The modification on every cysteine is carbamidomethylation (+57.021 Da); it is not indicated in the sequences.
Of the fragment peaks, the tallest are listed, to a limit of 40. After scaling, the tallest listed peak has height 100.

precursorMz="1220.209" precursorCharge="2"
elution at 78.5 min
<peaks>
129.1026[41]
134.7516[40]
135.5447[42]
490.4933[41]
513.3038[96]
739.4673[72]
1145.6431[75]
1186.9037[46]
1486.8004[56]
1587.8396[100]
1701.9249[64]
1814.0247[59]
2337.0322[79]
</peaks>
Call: LDGKVIILTAAAQGIGQAAALAFAR
Reliability: probable, 90%
Chemical formula: C110H187N31O31; Theoretical neutral mass: 2438.4009 Da; Explained intensity: 57%; Backbone bonds with an ion: 6 of 24; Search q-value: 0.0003; Protein match: Dehydrogenase/reductase SDR family member 6 (BDH2, Q9BUT1); Position in protein: 4-28; Organism: Homo sapiens; Precursor neutral mass: 2438.403 Da; Order not shown by the fragments: L1-V5, A10-Q13, G14-R25
Fragment ions:
<peaks>
129.1026[41] [none]
134.7516[40] [none]
135.5447[42] [none]
490.4933[41] [none]
513.3038[96] [b_5]
739.4673[72] [b_7]
1145.6431[75] [y_12]
1186.9037[46] [none]
1486.8004[56] [y_16]
1587.8396[100] [y_17]
1701.9249[64] [none]
1814.0247[59] [y_19]
2337.0322[79] [none]
</peaks>

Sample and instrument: The sample derives from Homo sapiens. Experimental condition: run type: fraction series; material: kidney cortex biopsy, pooled; fraction: gel slice 18. Digest: trypsin. The mass spectrometer used for acquisition was Q Exactive HF.